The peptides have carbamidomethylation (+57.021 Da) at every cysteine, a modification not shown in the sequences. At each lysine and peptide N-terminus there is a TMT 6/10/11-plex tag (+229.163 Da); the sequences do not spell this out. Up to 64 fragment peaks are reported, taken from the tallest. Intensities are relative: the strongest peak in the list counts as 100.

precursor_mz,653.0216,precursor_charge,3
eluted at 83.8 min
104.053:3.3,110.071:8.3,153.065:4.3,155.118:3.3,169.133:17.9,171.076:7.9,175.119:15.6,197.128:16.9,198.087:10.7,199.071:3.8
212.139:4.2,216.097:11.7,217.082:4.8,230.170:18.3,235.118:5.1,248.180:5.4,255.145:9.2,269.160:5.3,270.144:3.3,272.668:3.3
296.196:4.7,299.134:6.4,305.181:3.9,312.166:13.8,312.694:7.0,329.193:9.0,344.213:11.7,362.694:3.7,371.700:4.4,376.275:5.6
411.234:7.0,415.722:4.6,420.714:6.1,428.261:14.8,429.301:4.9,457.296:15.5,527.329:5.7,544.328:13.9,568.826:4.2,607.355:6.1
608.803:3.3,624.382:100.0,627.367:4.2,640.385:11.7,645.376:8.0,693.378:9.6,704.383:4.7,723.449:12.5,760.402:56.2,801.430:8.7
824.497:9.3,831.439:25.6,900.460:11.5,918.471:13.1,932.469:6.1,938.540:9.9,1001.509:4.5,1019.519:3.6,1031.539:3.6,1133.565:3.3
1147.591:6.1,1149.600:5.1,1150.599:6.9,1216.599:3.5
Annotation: 175.12 y1 +R; 329.19 y3 +GP; 428.26 y4 +V; 527.33 y5 +V; 624.38 y6 +P; 312.69 y6++; 723.45 y7 +V; 824.50 y8 +T; 938.54 y9 +N; 344.21 b1 +N; 457.30 b2 +L; 544.33 b3 +S; 645.38 b4 +T; 760.40 b5 +D; 831.44 b6 +A; 918.47 b7 +S; 1019.52 b8 +T; 1133.57 b9 +N; 255.15 y2-NH3; 312.17 y3-NH3; 411.23 y4-NH3; 607.36 y6-NH3; 627.37 b4-H2O; 900.46 b7-H2O; 1001.51 b8-H2O; 1216.60 b10-H2O; 429.30 a2; 169.13 int VP-CO; 197.13 int VP; 198.09 int TN-H2O; 199.07 int TD-H2O; 216.10 int TN; 217.08 int TD; 296.20 int VPV; 230.17 tag ion
Likeliest peptide: NLSTDASTNTVPVVGPR (0.99)
Formula: C80[13C]4H142N23[15N]O29
Theoretical neutral mass: 1956.0479 Da
Precursor mass error: -2.5 ppm
Intensity explained: 75%
Bonds covered: 15 of 16
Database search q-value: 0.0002
Precursor neutral mass: 1956.043 Da
Order not shown by the fragments: G15-P16

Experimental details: Species of origin: Mus musculus. The digest was prepared with trypsin. Instrument used: Q Exactive. Fragmentation used: HCD.